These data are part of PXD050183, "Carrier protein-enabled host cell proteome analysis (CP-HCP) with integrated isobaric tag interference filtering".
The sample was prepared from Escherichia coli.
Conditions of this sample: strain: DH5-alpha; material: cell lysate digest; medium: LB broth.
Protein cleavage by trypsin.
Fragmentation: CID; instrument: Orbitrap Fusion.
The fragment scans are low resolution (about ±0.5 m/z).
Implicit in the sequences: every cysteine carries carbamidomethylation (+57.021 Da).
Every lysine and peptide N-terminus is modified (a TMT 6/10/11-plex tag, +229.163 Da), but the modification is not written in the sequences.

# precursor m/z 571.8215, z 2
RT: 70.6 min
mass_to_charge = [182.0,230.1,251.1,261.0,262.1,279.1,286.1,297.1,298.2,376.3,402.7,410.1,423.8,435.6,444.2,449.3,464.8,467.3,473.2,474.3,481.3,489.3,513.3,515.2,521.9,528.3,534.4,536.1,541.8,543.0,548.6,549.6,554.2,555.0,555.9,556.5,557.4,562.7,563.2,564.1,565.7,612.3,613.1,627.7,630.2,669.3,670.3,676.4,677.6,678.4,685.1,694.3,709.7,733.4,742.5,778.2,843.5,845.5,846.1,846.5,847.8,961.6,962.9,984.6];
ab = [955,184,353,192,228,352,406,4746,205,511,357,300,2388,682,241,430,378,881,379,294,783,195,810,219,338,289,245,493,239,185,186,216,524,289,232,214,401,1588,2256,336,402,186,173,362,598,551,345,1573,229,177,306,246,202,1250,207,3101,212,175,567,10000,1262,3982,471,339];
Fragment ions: 182.0 (y1), 297.1 (y2), 410.1 (y3), 467.3 (y4), 630.2 (y5), 513.3 (b3), 676.4 (b4), 733.4 (b5), 846.5 (b6), 961.6 (b7), 279.1 (y2-H2O), 562.7 (precursor-H2O^2)
Candidate peptides:
* VALYGIDY | high
Mods: only the fixed ones | Chemical formula: C52[13C]4H84N9[15N]O15 | Theoretical neutral mass: 1141.6222 Da | Intensity explained: 53% | Bond coverage: 5 of 7 | Species: Escherichia coli | Observed mass: 1141.628 Da